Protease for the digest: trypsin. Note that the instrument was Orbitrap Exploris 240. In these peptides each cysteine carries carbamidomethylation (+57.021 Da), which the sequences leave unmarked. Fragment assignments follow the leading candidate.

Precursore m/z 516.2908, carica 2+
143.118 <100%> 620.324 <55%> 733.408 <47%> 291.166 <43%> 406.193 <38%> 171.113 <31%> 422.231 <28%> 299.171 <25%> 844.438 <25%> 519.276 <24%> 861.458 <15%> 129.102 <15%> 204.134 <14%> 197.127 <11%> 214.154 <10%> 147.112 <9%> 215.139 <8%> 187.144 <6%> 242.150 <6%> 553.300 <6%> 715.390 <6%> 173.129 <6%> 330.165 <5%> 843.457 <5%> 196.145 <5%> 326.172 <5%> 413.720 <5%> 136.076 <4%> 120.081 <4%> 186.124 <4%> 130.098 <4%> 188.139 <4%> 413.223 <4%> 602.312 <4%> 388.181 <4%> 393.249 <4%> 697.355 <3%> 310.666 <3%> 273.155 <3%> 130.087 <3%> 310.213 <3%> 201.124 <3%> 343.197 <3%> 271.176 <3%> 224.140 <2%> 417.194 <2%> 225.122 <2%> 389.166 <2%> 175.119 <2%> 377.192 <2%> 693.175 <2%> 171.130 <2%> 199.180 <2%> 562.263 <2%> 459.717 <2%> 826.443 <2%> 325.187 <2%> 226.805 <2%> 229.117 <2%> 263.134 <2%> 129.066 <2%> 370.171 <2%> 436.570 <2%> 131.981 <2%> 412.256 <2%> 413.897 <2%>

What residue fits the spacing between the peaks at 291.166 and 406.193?
The observed gap, 115.027, agrees with the residue mass of aspartate (D), 115.027.

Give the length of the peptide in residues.
A total of 10 residues.

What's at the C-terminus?
Lysine [K].

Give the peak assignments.
147.112	y1 +K
204.134	y2 +G
291.166	y3 +S
406.193	y4 +D
519.276	y5 +L
620.324	y6 +T
310.666	y6^2+
733.408	y7 +L
861.458	y8 +Q
171.113	b2 +GL
299.171	b3 +Q
412.256	b4 +L
129.102	y1-18
130.087	y1-17
186.124	y2-18
273.155	y3-18
388.181	y4-18
389.166	y4-17
602.312	y6-18
843.457	y8-18
844.438	y8-17
422.231	y8-18^2+
143.118	a2
271.176	a3
187.144	internal-LT-28
197.127	internal-LT-18
201.124	internal-LD-28
214.154	internal-LQ-28
215.139	internal-LT
229.117	internal-LD
242.150	internal-LQ
325.187	internal-QLT-18
330.165	internal-TLD
343.197	internal-QLT

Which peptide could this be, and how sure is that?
{"GLQLTLDSGK": "99%"}

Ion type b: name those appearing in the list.
b2, b3 and b4.

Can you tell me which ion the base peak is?
The m/z 143.118 peak is a2, meaning the first 2 residues (GL), charge 1+, minus CO.

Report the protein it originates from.
L-ascorbate oxidase homolog (OLEA9_A048283, A0A8S0UG91), residues 176 to 185.